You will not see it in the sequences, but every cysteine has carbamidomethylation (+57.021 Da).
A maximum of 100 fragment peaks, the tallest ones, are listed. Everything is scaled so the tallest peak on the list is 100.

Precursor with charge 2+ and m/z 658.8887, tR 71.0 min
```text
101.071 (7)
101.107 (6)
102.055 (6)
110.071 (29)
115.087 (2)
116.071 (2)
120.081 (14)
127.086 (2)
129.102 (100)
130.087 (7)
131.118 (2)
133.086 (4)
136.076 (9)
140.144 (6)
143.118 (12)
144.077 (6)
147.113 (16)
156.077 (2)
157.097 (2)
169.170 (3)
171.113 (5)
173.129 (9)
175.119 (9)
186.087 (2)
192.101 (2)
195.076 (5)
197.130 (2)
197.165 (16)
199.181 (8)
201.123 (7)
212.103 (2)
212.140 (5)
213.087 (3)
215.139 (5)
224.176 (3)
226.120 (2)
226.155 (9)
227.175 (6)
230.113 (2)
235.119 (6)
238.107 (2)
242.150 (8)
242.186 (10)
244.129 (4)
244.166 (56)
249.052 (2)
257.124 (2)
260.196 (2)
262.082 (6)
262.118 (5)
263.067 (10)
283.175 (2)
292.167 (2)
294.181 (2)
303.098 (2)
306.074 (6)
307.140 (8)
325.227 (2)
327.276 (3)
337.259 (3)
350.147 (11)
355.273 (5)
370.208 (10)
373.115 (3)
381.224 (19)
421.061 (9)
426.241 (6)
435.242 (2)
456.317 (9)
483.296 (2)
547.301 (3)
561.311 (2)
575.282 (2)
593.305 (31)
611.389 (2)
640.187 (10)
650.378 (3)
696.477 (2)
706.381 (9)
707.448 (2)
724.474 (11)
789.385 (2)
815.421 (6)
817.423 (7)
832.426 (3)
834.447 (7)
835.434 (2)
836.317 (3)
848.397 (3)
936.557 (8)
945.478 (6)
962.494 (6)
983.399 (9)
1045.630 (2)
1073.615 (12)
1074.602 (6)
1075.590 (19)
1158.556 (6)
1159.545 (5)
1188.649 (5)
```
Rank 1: KILQQIPDHPK
Reliability: 0.99
Runners-up: n/a
Calculated monoisotopic mass: 1315.7612 Da; Explained intensity: 56%; Cleavages seen: 8 of 10; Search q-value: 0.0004; Organism: Homo sapiens; Measured neutral mass: 1315.763 Da; Specificity: one end was not made by the enzyme
Peaks accounted for: [(147.113, "y(1)"), (244.166, "y(2)"), (381.224, "y(3)"), (593.305, "y(5)"), (706.381, "y(6)"), (834.447, "y(7)"), (962.494, "y(8)"), (1075.590, "y(9)"), (242.186, "b(2)"), (355.273, "b(3)"), (611.389, "b(5)"), (724.474, "b(6)"), (936.557, "b(8)"), (1073.615, "b(9)"), (129.102, "y(1)-H2O"), (130.087, "y(1)-NH3"), (226.155, "y(2)-H2O"), (817.423, "y(7)-NH3"), (945.478, "y(8)-NH3"), (224.176, "b(2)-H2O"), (337.259, "b(3)-H2O"), (707.448, "b(6)-NH3"), (101.107, "a(1)"), (327.276, "a(3)"), (696.477, "a(6)"), (650.378, "p-NH3(2+)"), (350.147, "internal-PDH"), (370.208, "internal-LQQ"), (483.296, "internal-ILQQ"), (101.071, "immonium Q"), (110.071, "immonium H")]

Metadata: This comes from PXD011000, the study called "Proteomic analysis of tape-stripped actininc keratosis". organism=Homo sapiens. Sample details: material: skin stratum corneum (tape strip); clinical group: actinic keratosis lesion. Digestion of the proteins employed trypsin. The mass spectrometer used was Q Exactive, with HCD as the fragmentation method.